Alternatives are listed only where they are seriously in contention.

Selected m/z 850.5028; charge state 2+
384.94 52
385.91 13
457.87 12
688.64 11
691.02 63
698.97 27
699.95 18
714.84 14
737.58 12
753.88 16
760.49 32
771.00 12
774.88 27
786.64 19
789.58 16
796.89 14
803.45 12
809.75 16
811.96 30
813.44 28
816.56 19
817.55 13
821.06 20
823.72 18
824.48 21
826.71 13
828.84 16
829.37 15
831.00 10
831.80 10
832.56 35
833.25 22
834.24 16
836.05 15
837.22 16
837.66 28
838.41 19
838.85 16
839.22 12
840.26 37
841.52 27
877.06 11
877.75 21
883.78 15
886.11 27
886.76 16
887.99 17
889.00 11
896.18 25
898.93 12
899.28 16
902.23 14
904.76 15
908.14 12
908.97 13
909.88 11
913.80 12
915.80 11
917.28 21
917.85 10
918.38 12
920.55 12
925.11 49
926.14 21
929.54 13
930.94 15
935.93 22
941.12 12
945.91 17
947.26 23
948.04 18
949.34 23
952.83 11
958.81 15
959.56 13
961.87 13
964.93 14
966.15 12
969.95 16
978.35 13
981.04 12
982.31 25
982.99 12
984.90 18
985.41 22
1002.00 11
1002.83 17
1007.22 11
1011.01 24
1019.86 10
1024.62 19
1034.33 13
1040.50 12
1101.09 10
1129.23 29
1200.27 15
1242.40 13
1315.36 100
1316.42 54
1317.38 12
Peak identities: 384.94 [y3 +LPR], 887.99 [y8], 1242.40 [y11 +LQL], 457.87 [b2 +[TMT6plex]-DI], 698.97 [b4 +LQ], 925.11 [b6 +LI], 982.31 [b7 +G], 1200.27 [b9 +FA], 1315.36 [b10 +N[Deamidated]], 1129.23 [y10 or b8], 385.91 [y3 iso1], 889.00 [y8 iso1], 926.14 [b6 iso1], 1316.42 [b10 iso1]
Proposed peptide: [TMT6plex]-DILQLIGFAN[Deamidated]LPR
Assignment confidence: 0.85
Close rivals: [TMT6plex]-DILQ[Deamidated]LIGFANLPR [0.05]
Too few site-determining ions to place the modification firmly.
Modifications: a TMT 6/10/11-plex tag on the N-terminus and deamidation on N10
Elemental formula: C76[13C]4H131N18[15N]O21
Error: +2.3 ppm
Bond coverage: 7 of 12
Protein: Semaphorin-3G (SEMA3G, Q9NS98)
Location: 709-721
Order not shown by the fragments: D1-I2, L3-Q4, F8-A9, L11-R13

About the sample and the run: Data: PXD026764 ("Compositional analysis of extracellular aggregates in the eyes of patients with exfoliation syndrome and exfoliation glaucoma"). The sample derives from Homo sapiens. Lens capsule and aqueous humor from cataract surgery patients with exfoliation syndrome or exfoliation glaucoma were compared with cataract controls using TMT proteomics. The aim was to define the composition of exfoliation material and find biomarkers. Sample details: material: lens capsule; fraction: 40% acetonitrile elution step. Protease: trypsin. Acquisition: CID on Orbitrap Fusion. Fragment masses are of low resolution, good to about 0.5 m/z.